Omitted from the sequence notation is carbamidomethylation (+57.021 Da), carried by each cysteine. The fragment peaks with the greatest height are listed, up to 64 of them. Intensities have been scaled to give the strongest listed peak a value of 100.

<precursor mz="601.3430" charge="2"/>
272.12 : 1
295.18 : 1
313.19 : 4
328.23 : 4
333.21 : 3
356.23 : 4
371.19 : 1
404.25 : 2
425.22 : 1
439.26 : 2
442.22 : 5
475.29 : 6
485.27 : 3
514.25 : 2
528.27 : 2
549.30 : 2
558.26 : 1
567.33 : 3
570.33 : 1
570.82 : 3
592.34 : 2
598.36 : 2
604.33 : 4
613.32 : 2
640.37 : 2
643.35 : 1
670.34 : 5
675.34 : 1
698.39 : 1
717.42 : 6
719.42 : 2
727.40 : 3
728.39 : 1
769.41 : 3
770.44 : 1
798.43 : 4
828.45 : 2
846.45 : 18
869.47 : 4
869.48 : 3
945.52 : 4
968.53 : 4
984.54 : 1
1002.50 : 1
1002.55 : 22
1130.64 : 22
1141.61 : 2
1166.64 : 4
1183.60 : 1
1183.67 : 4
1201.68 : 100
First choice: AKGVELEAAVSK
Confidence in the match: firm, 99%
PTMs: none
Formula: C52H92N14O18
Theoretical neutral mass: 1200.6714 Da
Matched intensity: 79%
From protein: TonB-dependent receptor (CCNA_03248, A0A0H3CB68)
Position in protein: 690-701
Protein's organism: Caulobacter vibrioides
Order not shown by the fragments: S11-K12
Fragment ions: precursor = 1201.68; y10 = 1002.55; y11 = 1130.64; y8 = 846.45; y5 = 475.29; y7 = 717.42; b8 = 798.43; y9 = 945.52; y6 = 604.33; a4 = 328.23; b10 = 968.53; b4 = 356.23; y3 = 333.21; b9 = 869.48; b7 = 727.40; b5 = 485.27; y8-H2O = 828.45; b6 = 598.36; precursor-H2O 2+ = 592.34; y4 = 404.25; y10-H2O = 984.54; internal EAA = 272.12; a8 = 770.44; internal EAAV = 371.19

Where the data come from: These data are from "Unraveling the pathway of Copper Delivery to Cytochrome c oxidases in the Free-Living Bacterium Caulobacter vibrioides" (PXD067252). The material is from Caulobacter vibrioides NA1000. The study examines how Caulobacter vibrioides delivers copper to its aa3-type and cbb3-type cytochrome c oxidases, including the roles of the FixI ATPase, the PccA chaperone, CtaG and the outer membrane receptor TccA. Label-free proteomics compared whole-cell proteomes of wild type and Cu-trafficking or oxidase mutants, and of cells grown aerobically or microaerobically in PYE medium. Sample conditions: strain: NA1000; material: whole cells. enzyme=trypsin. Mass spectrometer used: timsTOF Pro.